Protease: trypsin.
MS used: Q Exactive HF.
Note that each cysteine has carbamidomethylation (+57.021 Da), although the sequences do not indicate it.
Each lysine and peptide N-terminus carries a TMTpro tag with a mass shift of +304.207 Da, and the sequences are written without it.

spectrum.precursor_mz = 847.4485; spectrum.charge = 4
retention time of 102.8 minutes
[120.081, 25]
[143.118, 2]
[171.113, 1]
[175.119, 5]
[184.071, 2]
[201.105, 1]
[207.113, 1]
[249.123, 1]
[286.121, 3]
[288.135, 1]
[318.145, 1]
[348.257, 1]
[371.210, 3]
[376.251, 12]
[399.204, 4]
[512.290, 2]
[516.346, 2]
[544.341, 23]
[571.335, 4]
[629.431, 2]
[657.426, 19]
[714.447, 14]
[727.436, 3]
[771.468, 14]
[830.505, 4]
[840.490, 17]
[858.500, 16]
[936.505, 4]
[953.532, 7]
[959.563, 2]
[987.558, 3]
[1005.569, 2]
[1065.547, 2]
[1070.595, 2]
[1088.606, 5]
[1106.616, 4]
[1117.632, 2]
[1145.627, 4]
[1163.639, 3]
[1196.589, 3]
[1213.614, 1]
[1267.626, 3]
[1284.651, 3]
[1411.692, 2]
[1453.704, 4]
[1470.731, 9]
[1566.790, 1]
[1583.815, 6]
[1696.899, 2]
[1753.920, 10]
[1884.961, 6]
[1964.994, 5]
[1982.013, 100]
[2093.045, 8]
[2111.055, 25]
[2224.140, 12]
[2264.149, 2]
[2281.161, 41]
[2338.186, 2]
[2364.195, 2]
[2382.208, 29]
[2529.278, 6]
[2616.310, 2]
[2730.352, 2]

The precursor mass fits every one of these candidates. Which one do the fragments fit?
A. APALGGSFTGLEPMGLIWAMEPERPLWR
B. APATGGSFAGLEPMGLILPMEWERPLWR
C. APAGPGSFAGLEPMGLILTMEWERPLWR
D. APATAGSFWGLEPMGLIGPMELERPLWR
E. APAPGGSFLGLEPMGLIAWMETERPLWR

APALGGSFTGLEPMGLIWAMEPERPLWR, labeled A. Number of matched b and y ions: 28 for A, 5 for B, 5 for C, 5 for D and 5 for E.

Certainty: 99%
Peaks accounted for:
- immonium F, 120.081
- int(LG-CO), 143.118
- int(LG), 171.113
- y_1, 175.119
- int(FT), 249.123
- int(PMG), 286.121
- a_1, 348.257
- int(IWA), 371.210
- b_1, 376.251
- int(PMGL), 399.204
- int(PMGLI), 512.290
- a_3, 516.346
- b_3, 544.341
- y_4, 571.335
- a_4, 629.431
- b_4, 657.426
- b_5, 714.447
- y_5, 727.436
- b_6, 771.468
- a_7, 830.505
- b_7-H2O, 840.490
- b_7, 858.500
- y_7-NH3, 936.505
- y_7, 953.532
- b_8-H2O, 987.558
- b_8, 1005.569
- y_8-NH3, 1065.547
- b_9-H2O, 1088.606
- b_9, 1106.616
- b_10-H2O, 1145.627
- b_10, 1163.639
- y_9-NH3, 1196.589
- y_9, 1213.614
- y_10-NH3, 1267.626
- y_10, 1284.651
- y_11-NH3, 1453.704
- y_11, 1470.731
- y_12-NH3, 1566.790
- y_12, 1583.815
- y_13, 1696.899
- y_14, 1753.920
- y_15, 1884.961
- y_16-NH3, 1964.994
- y_16, 1982.013
- y_17-H2O, 2093.045
- y_17, 2111.055
- y_18, 2224.140
- y_19-NH3, 2264.149
- y_19, 2281.161
- y_20-H2O, 2364.195
- y_20, 2382.208
- y_21, 2529.278
- y_22, 2616.310
- y_24, 2730.352